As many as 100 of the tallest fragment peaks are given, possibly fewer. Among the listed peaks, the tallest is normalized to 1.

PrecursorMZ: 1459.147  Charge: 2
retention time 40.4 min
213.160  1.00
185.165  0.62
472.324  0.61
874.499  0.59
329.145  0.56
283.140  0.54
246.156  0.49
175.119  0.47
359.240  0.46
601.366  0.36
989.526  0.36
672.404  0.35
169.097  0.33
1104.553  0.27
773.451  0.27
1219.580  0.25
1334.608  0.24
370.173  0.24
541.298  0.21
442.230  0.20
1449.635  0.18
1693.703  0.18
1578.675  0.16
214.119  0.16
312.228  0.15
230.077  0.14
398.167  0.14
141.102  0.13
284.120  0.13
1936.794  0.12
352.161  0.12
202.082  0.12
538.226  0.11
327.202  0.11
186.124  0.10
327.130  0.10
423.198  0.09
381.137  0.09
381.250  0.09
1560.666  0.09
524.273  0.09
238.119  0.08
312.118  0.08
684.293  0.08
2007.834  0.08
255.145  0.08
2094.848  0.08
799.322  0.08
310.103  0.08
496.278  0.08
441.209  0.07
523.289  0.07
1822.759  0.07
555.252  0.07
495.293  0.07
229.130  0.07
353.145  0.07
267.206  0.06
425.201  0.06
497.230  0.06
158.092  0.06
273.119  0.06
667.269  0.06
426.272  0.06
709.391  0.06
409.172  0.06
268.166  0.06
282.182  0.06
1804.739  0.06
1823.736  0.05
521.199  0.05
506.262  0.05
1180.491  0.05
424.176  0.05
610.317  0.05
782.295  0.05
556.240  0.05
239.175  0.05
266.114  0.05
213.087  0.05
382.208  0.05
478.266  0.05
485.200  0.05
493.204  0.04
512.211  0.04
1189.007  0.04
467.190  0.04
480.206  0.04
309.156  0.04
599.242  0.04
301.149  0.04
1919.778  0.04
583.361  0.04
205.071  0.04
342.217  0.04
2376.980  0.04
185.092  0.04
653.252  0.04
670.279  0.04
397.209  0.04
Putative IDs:
1. VLVNDPANSANEDEDDDDDTTAELLAR	confident
Modified residues: none | Molecular formula: C117H185N33O54 | Share of listed intensity explained: 81% | Cleavages seen: 24 of 26 | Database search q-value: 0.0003 | Observed mass: 2916.279 Da | Residues the ladder does not order: V1-L2, P6-A7
Marked peaks:
175.119 y1
246.156 y2
359.240 y3
472.324 y4
601.366 y5
672.404 y6
773.451 y7
874.499 y8
989.526 y9
1104.553 y10
1219.580 y11
1334.608 y12
1449.635 y13
1578.675 y14
1693.703 y15
1822.759 y16
1936.794 y17
2007.834 y18
2094.848 y19
2376.980 y22
1189.007 y22++
213.160 b2
312.228 b3
426.272 b4
541.298 b5
709.391 b7
158.092 y1-NH3
229.130 y2-NH3
342.217 y3-NH3
583.361 y5-H2O
1560.666 y14-H2O
1804.739 y16-H2O
1919.778 y17-NH3
1180.491 y22-NH3++
523.289 b5-H2O
524.273 b5-NH3
185.165 a2
141.102 PA-CO internal
169.097 PA internal
185.092 DP-CO internal
186.124 VN-CO internal
202.082 NS internal
213.087 DP internal
214.119 VN internal
230.077 ND internal
273.119 ANS internal
283.140 PAN internal
327.130 NDP internal
327.202 LVN internal
329.145 VND internal
370.173 PANS internal
398.167 NDPA internal
441.209 PANSA internal
442.230 LVND internal
555.252 PANSAN internal

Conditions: The sample: organism: Alternaria alternata; material: resting conidia. Cleaved with trypsin. The instrument was Q Exactive.